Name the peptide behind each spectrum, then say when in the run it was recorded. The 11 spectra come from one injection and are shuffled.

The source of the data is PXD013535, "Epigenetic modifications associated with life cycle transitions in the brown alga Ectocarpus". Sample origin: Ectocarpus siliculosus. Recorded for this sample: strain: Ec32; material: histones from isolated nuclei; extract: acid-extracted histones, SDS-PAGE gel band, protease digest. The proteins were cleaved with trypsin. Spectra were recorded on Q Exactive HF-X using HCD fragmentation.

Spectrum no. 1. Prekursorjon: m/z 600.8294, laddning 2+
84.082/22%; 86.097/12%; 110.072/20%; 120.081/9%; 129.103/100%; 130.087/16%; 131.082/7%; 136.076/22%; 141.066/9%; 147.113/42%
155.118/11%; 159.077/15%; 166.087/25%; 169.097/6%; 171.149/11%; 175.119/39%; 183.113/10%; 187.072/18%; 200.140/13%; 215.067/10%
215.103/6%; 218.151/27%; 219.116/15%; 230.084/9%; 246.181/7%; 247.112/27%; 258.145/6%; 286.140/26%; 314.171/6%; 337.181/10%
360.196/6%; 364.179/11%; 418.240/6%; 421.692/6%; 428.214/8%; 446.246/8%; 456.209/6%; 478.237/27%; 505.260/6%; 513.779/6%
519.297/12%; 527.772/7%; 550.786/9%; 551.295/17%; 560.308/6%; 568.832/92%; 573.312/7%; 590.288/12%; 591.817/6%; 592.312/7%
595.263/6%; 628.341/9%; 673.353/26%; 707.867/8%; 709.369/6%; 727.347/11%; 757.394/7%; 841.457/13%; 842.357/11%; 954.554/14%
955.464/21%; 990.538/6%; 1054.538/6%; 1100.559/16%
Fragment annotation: y1 +K 147.113, y2 +V 246.181, y6 628.341, y8 +GR 841.457, y9 +L 954.554, y10^2 +M(+15.99) 551.295, b2 +VM(+15.99) 247.112, b3 +L 360.196, b5 +GR 573.312, b9 955.464, b9^2 478.237, b10 +V 1054.538, b10^2 527.772, y1-H2O 129.103, y1-NH3 130.087, y10-CH4SO^2 519.297, b2-CH4SO 183.113, b7-H2O 709.369, a2 219.116, prec-CH4SO^2 568.832, prec-H2O^2 591.817, prec-NH3^2 592.312, immonium K-NH3 84.082, immonium L/I 86.097
Likeliest peptide: VM(+15.99)LGRPGNNVK (99%)
Eluted at 24.5 min

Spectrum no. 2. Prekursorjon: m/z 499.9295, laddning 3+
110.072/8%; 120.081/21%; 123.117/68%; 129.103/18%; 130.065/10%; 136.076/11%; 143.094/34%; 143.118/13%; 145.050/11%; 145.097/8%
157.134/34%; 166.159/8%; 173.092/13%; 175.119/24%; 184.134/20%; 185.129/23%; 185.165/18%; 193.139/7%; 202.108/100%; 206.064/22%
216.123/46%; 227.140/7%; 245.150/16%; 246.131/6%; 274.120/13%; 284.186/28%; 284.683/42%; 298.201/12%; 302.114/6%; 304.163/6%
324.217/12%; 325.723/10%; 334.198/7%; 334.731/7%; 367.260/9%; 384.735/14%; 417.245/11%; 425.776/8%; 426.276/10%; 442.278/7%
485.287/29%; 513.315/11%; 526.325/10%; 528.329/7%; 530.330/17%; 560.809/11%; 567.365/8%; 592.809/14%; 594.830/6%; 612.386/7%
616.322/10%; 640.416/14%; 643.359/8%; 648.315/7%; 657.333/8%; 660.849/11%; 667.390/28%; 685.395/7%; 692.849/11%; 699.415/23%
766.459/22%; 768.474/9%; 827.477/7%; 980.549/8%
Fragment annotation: y1 +R 175.119, y2 +E 304.163, y3 +I 417.245, y4 +L 530.330, y5 +H 667.390, y5^2 334.198, y6 +V 766.459, y8 +DV 980.549, y10^2 +GM(+15.99) 592.809, y11^2 +E 657.333, y12^2 +A 692.849, b2 +IA 185.129, y10-CH4SO^2 560.809, y12-CH4SO^2 660.849, a2 157.134, immonium H 110.072
Likeliest peptide: IAEGM(+15.99)DVVHLIER (99%)
Eluted at 55.4 min

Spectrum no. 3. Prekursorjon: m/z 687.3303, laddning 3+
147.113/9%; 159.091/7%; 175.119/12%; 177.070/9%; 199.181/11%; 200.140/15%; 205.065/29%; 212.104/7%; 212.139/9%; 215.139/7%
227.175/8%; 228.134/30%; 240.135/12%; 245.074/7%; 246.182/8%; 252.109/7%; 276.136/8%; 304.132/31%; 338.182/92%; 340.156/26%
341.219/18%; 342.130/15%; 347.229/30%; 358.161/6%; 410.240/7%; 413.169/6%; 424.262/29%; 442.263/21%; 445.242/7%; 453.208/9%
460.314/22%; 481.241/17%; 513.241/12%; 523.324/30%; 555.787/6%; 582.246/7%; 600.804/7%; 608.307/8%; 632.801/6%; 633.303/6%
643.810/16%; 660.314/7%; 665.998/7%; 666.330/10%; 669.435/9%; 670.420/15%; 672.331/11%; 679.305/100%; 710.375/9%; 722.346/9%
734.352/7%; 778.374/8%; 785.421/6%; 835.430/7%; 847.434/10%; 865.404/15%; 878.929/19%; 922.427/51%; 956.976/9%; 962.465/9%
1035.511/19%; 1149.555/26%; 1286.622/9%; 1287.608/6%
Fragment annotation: y1 +R 175.119, y2 +Y 338.182, y3 +D 453.208, y4 +E 582.246, y5 +P 679.305, y5^2 340.156, y6 +V 778.374, y7 +S 865.404, y8 +G 922.427, y9 +L 1035.511, y10 +N 1149.555, y11 +H 1286.622, y11^2 643.810, y15^2 878.929, y17^2 +GV 956.976, b2 +M(+15.99)G 205.065, b3 +V 304.132, b9^2 513.241, b3-CH4SO 240.135, b7-CH4SO 710.375, b8-CH4SO 847.434, b12-H2O^2 632.801, a2 177.070, a3 276.136, prec-CH4SO^3 665.998, internal-LL-CO 199.181, internal-NL-CO 200.140, internal-LL 227.175, internal-NL 228.134, internal-HN 252.109, internal-PED 342.130, internal-DEL 358.161, b12-H2O^2 isotope 633.303, prec-CH4SO^3 isotope 666.330
Likeliest peptide: M(+15.99)GVDELLHNLGSVPEDYR (99%)
Eluted at 75.7 min

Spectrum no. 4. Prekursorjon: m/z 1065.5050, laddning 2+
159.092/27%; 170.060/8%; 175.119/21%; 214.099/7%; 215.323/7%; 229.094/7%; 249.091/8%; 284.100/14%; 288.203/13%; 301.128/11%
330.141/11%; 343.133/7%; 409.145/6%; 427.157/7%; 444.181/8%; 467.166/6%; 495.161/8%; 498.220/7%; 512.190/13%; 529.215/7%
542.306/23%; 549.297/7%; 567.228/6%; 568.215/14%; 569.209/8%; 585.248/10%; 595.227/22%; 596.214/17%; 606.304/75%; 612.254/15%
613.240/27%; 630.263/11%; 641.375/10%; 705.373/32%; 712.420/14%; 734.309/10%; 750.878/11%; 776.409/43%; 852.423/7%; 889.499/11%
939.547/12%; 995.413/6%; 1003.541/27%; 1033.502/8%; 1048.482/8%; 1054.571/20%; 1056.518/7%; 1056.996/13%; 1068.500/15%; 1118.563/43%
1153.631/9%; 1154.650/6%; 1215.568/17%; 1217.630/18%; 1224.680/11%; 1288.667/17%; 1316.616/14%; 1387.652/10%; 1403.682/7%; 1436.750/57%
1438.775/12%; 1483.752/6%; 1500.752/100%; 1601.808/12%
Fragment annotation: y1 +R 175.119, y2 +L 288.203, y5 +GNM(+15.99) 606.304, y6 +V 705.373, y7 +A 776.409, y8 +L 889.499, y9 +N 1003.541, y10 +D 1118.563, y11 +V 1217.630, y12 +A 1288.667, y14 +PD 1500.752, y14^2 750.878, y15 +T 1601.808, b2 +WN 301.128, b5 +GGN 529.215, b6 +T 630.263, y5-CH4SO 542.306, y6-CH4SO 641.375, y10-CH4SO 1054.571, y11-CH4SO 1153.631, y14-CH4SO 1436.750, b2-NH3 284.100, b5-NH3 512.190, b6-H2O 612.254, b6-NH3 613.240, b10-NH3 995.413, prec-CH4SO^2 1033.502, prec-NH3^2 1056.996, internal-NGG 229.094, internal-GGNT 330.141, internal-NGGN 343.133, internal-PDAVD 498.220, immonium W 159.092
Likeliest peptide: WNGGNTPDAVDNLAVGNM(+15.99)LR (99%)
Eluted at 65.8 min

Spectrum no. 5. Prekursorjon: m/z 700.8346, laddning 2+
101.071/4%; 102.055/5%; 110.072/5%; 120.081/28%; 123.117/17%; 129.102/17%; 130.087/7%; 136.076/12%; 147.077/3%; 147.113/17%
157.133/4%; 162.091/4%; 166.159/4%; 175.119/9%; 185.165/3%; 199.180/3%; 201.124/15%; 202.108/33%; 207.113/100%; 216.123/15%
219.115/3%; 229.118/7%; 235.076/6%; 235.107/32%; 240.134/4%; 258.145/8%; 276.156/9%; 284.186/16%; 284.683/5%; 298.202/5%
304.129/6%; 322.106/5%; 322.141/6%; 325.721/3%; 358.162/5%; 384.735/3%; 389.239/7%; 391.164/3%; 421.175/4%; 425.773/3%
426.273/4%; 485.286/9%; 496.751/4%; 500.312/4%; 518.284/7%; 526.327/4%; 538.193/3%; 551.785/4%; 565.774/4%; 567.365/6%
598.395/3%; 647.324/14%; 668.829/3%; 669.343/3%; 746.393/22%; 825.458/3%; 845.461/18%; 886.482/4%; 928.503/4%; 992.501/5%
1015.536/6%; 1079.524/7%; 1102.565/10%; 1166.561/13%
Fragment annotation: y1 +K 147.113, y2 +E 276.156, y3 +I 389.239, y4 +E 518.284, y5 +E 647.324, y6 +V 746.393, y7 +V 845.461, y8 +M(+15.99) 992.501, y8^2 496.751, y9 +S 1079.524, y10 +S 1166.561, b2 +SF 235.107, b3 +S 322.141, y1-H2O 129.102, y1-NH3 130.087, y2-H2O 258.145, y8-CH4SO 928.503, y9-CH4SO 1015.536, y10-CH4SO 1102.565, b3-H2O 304.129, b4-H2O 391.164, b5-H2O 538.193, a2 207.113, internal-VE-CO 201.124, internal-VE 229.118, internal-SM(+15.99) 235.076, internal-SSM(+15.99) 322.106, internal-VEE 358.162, internal-SSM(+15.99)V 421.175, immonium E 102.055, immonium F 120.081
Likeliest peptide: SFSSM(+15.99)VVEEIEK (99%)
Eluted at 61.6 min

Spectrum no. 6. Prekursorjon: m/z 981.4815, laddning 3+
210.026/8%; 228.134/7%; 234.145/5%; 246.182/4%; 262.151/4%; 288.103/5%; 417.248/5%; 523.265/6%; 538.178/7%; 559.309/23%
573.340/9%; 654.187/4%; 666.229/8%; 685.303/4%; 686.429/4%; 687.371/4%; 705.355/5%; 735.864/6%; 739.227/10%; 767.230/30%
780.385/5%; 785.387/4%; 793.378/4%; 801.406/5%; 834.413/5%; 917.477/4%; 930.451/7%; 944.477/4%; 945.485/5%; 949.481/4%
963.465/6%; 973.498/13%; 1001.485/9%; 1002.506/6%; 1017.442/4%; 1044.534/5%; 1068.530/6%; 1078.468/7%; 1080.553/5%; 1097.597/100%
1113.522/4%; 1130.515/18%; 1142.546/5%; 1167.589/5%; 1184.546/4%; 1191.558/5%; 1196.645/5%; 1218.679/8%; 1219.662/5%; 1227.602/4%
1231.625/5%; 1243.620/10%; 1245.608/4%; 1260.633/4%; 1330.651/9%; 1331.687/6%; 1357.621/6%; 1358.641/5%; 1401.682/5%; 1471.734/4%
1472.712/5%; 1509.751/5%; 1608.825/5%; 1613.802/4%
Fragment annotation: y2 +VK 246.182, y5 +PTD 559.309, y7 +GA 687.371, y8 +N 801.406, y9 +E 930.451, y10 +A 1001.485, y13 +SLE 1330.651, y14 +A 1401.682, y15 +A 1472.712, b5 523.265, b9 1017.442, b10 +L 1130.515, b11 +L 1243.620, b12 +N 1357.621, b13^2 +L 735.864, y11-NH3 1113.522
Likeliest peptide: SHQAVYTDDLLNLAASLEAENGAPTDVK (99%)
Eluted at 87.9 min

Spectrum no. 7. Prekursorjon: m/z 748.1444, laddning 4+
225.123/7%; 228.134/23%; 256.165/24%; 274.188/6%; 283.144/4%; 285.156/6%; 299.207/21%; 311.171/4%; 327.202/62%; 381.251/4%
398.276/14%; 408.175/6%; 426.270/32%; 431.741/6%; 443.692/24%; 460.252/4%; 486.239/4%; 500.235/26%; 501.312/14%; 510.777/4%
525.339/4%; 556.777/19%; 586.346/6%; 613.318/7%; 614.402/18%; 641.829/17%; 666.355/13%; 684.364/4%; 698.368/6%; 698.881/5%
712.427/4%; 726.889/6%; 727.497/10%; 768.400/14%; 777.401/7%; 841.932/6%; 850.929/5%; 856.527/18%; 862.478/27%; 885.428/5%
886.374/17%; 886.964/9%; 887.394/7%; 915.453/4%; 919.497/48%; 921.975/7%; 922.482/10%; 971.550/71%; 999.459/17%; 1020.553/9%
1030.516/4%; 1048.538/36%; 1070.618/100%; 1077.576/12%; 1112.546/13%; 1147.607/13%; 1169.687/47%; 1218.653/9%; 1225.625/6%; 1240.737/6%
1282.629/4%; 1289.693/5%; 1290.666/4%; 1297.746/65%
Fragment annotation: y5 666.355, y7 +PV 862.478, y7^2 431.741, y8 +G 919.497, y8^2 460.252, y9 +E 1048.538, y10 +V 1147.607, y11 +A 1218.653, y12 +A 1289.693, b7^2 408.175, b8 +A 886.374, b8^2 443.692, b9 +L 999.459, b9^2 500.235, b10 +L 1112.546, b10^2 556.777, b11 +L 1225.625, b11^2 613.318, b12^2 +G 641.829, b13^2 +L 698.368, b14^2 +G 726.889, b15^2 +T 777.401, b16^2 +F 850.929, b18^2 +AA 921.975, b15-H2O^2 768.400, b16-H2O^2 841.932, internal-GLG 228.134, internal-PVN 311.171, b18^2 isotope 922.482
Likeliest peptide: DRHYDAGALLLGLGTFAAVEGPVNTYLR (99%)
Apparently also in the isolation window: VVGAVVDEIINLVR, charge 2, m/z 748.45; its peaks: b3 256.165, y2 274.188, b4 327.202, b5 426.270, y4 501.312, b6 525.339, y7 856.527, y8 971.550, y9 1070.618, y10 1169.687, y12 1297.746
Eluted at 99.1 min

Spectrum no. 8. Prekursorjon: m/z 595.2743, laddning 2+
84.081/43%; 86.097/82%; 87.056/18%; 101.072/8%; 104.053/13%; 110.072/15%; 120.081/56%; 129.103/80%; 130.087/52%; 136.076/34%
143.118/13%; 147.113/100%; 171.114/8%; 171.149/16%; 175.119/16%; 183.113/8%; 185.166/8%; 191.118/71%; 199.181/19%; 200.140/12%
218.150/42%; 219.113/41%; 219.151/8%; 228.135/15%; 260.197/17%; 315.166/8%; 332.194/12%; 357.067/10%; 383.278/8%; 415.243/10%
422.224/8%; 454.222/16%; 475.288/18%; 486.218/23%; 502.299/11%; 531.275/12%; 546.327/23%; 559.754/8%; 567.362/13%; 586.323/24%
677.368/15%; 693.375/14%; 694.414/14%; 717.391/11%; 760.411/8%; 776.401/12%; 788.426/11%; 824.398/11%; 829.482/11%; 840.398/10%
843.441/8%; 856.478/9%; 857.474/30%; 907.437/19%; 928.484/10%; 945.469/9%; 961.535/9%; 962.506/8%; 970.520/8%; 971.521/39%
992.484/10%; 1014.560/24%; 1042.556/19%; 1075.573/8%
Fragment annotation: y1 +K 147.113, y2 +I 260.197, y4 +SQ 475.288, y5 +A 546.327, y6 +M 677.368, y7 +M(+15.99) 824.398, y8^2 +M(+15.99) 486.218, y9^2 +F 559.754, b2 +AF 219.113, y1-H2O 129.103, y1-NH3 130.087, y8-CH4SO 907.437, y8-CH4SO^2 454.222, a2 191.118, immonium K-NH3 84.081, immonium L/I 86.097, immonium Q 101.072, immonium M 104.053, immonium F 120.081
Likeliest peptide: AFM(+15.99)M(+15.99)MASQIK (95%)
Eluted at 39.9 min

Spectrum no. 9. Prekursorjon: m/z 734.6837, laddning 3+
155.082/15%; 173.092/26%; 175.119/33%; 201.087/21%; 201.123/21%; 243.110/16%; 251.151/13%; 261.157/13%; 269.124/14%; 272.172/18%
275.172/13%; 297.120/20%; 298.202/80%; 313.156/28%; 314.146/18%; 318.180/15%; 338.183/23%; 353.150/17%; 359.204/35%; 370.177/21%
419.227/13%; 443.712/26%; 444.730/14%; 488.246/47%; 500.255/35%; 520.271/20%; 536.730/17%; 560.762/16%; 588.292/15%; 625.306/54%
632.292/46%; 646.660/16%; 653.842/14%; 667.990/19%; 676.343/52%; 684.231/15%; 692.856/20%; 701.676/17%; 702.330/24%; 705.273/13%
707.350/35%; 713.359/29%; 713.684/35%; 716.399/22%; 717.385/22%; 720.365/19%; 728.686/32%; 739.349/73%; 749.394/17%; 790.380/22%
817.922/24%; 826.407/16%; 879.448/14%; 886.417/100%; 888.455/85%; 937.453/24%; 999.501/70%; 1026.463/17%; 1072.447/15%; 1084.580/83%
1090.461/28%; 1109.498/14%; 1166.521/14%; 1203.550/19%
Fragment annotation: y1 +R 175.119, y2 +P 272.172, y3 +S 359.204, y4 +E 488.246, y5 +H 625.306, y5^2 313.156, y6 +N 739.349, y6^2 370.177, y7 +F 886.417, y7^2 443.712, y8 +L 999.501, y8^2 500.255, y12^2 692.856, y13^2 +L 749.394, y14^2 +H 817.922, y17^3 +YGM(+15.99) 667.990, b2 +EA 201.087, b6 705.273, b10 1090.461, b11 +I 1203.550, b10-CH4SO 1026.463, b10-H2O 1072.447, b10-H2O^2 536.730, a2 173.092, prec-H2O^3 728.686, internal-HL 251.151
Likeliest peptide: EAYGM(+15.99)HLTNGILFNHESPR (99%)
Apparently also in the isolation window: M(+15.99)GPGGDFNPEFQR, charge 2, m/z 734.32; its peaks: y5 676.343, y6 790.380, y7 937.453, y9 1109.498, y10 1166.521
Eluted at 49.3 min

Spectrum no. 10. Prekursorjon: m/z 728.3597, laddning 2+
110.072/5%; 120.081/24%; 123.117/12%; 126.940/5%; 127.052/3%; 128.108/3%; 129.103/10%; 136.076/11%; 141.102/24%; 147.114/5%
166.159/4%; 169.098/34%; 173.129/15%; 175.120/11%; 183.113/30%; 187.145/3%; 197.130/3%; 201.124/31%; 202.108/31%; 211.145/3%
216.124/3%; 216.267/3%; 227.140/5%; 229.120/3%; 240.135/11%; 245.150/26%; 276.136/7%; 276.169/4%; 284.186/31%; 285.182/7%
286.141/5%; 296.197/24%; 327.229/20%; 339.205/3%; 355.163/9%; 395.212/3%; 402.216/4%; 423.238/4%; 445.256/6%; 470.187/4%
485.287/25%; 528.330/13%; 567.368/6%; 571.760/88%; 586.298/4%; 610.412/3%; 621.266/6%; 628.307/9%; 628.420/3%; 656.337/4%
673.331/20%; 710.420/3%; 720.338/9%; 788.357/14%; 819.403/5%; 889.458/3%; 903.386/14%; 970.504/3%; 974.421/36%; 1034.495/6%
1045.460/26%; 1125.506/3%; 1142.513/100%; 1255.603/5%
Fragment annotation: y1 +R 175.120, y2 +T 276.169, y3 +F 423.238, y4 +Y 586.298, y5 +S 673.331, y6 +D 788.357, y7 +D 903.386, y8 +A 974.421, y9 +A 1045.460, y10 +P 1142.513, y10^2 571.760, y11 +I 1255.603, y11^2 628.307, b2 +VT 201.124, b2-H2O 183.113, b3-H2O 296.197, a2 173.129, internal-PA-CO 141.102, internal-PA 169.098, internal-IP 211.145, internal-PAA 240.135, internal-PAAD 355.163, internal-PAADD 470.187, immonium F 120.081, immonium Y 136.076
Likeliest peptide: VTIPAADDSYFTR (99%)
Eluted at 62.5 min

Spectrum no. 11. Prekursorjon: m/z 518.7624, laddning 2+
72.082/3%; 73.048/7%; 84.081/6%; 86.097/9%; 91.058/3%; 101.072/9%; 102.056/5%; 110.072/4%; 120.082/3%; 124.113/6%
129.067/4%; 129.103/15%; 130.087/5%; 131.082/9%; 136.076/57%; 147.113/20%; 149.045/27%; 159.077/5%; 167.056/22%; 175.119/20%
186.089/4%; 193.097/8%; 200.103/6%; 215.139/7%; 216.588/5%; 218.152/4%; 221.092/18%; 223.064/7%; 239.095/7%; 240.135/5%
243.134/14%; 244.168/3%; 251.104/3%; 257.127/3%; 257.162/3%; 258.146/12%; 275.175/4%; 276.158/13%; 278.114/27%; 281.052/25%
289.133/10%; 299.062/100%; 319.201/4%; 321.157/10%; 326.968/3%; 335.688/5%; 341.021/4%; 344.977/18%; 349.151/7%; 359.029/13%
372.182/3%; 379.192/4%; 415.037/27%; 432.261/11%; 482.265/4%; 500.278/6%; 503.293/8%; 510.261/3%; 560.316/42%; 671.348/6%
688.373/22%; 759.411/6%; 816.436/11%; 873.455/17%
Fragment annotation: y1 +R 175.119, y4 +GVT 432.261, y5 +A 503.293, y6 +G 560.316, y7 +Q 688.373, y8 +A 759.411, y9 +G 816.436, y10 +G 873.455, b2 +YG 221.092, b3 +G 278.114, b4 +A 349.151, y7-NH3 671.348, y7-H2O^2 335.688, a2 193.097, a4 321.157, internal-GGA 186.089, internal-GVT-H2O 240.135, internal-GAQ 257.127, internal-GVT 258.146, immonium V 72.082, immonium Q 101.072, immonium Y 136.076
Likeliest peptide: YGGAQGAGVTR (99%)
Eluted at 23.3 min